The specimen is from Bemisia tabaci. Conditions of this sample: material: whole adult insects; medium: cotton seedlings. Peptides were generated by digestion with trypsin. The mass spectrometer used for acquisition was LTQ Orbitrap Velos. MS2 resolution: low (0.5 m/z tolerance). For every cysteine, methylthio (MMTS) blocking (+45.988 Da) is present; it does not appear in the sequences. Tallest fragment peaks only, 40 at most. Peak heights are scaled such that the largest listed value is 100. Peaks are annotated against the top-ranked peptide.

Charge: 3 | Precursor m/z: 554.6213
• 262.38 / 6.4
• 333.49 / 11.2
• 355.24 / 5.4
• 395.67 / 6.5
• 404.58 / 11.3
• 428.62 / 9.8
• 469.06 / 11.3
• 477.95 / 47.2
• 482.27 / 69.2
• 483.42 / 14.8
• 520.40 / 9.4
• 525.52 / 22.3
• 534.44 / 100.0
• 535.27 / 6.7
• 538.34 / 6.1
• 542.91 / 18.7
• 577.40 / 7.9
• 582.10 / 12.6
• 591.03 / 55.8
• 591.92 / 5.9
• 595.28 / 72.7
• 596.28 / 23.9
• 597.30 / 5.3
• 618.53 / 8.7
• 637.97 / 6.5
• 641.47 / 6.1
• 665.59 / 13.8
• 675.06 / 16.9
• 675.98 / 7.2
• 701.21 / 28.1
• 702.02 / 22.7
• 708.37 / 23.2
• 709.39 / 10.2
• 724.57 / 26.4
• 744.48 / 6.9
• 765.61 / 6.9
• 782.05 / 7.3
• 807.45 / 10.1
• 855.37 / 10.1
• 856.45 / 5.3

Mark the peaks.
m/z 595.28: y5
m/z 708.37: y6
m/z 855.37: y7
m/z 428.62: y7 2+
m/z 675.06: y12 2+
m/z 807.45: b8
m/z 404.58: b8 2+
m/z 477.95: b9 2+
m/z 534.44: b10 2+
m/z 665.59: b12 2+
m/z 701.21: b13 2+
m/z 744.48: b14 2+
m/z 525.52: b10-H2O 2+
m/z 482.27: b5 or y4
m/z 591.03: b11 2+ or y10 2+
m/z 596.28: y5 isotope
m/z 709.39: y6 isotope
m/z 856.45: y7 isotope

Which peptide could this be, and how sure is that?
QGKPAPDIFLICASR [very strong, 99%]

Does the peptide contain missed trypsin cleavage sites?
None were missed.

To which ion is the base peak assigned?
For m/z 534.44, the assignment is b10 2+: the first 10 residues (QGKPAPDIFL), charge 2+.